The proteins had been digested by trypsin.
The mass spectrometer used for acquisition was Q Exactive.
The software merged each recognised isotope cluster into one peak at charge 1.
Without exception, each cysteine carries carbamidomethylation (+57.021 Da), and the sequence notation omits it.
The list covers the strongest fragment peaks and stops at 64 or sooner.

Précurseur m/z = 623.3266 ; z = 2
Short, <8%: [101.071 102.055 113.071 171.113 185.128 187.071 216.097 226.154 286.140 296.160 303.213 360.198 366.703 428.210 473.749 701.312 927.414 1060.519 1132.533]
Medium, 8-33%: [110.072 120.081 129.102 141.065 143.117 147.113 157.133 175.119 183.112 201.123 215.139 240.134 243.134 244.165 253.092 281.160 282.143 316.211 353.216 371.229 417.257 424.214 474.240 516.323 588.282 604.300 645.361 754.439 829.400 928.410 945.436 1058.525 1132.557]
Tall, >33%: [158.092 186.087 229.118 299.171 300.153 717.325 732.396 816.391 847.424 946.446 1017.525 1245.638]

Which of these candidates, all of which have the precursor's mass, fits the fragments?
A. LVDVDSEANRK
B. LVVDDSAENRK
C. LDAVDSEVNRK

Candidate C. A count of matched b and y ions gives 5 for A, 5 for B and 15 for C.

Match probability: 99%
Ion assignments:
102.06 Imm-E
129.10 y1-18
147.11 y1
201.12 a2
229.12 b2
282.14 b3-18
286.14 int DAV
300.15 b3
303.21 y2
366.70 y6(2+)
417.26 y3
424.21 y7(2+)
473.75 y8(2+)
516.32 y4
645.36 y5
732.40 y6
829.40 b8
847.42 y7
1017.53 y9
1132.56 y10
1245.64 parent